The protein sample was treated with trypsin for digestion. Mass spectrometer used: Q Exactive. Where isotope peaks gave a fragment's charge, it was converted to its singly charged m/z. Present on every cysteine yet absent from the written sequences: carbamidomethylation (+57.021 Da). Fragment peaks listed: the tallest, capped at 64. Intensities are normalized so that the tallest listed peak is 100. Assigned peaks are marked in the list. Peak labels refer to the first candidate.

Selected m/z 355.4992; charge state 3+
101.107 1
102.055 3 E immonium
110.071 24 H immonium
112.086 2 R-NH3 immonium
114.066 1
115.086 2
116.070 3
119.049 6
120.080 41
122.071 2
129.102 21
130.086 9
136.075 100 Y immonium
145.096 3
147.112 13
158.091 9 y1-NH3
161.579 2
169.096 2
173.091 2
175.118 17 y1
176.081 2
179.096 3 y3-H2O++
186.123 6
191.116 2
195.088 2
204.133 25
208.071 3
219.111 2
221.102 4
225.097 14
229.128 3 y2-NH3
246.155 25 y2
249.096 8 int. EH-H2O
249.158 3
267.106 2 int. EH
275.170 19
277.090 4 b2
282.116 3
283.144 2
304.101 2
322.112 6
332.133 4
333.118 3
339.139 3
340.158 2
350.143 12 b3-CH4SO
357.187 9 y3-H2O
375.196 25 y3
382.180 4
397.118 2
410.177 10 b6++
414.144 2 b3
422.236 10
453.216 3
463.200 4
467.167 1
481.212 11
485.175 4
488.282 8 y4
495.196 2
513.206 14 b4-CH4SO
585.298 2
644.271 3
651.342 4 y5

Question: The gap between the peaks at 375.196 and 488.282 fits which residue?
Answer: The match is leucine or isoleucine (L/I): gap 113.086, residue mass 113.084.

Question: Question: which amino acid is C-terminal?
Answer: R (arginine).

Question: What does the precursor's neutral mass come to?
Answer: From (m/z − 1.00728) × 3 we get 1063.476 Da.

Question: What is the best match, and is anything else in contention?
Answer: {"M[+15.9949]EHYLEAR": 0.99}

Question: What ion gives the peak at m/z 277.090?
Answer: The signal at m/z 277.090 corresponds to b2, namely the first 2 residues (ME), charge 1+.

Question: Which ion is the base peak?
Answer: At m/z 136.075: Y immonium, corresponding to the immonium ion of tyrosine.

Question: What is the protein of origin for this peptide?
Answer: malate synthase (DASC09_059670, A0AAV5QUM3, Saccharomycopsis crataegensis), residues 230 to 237.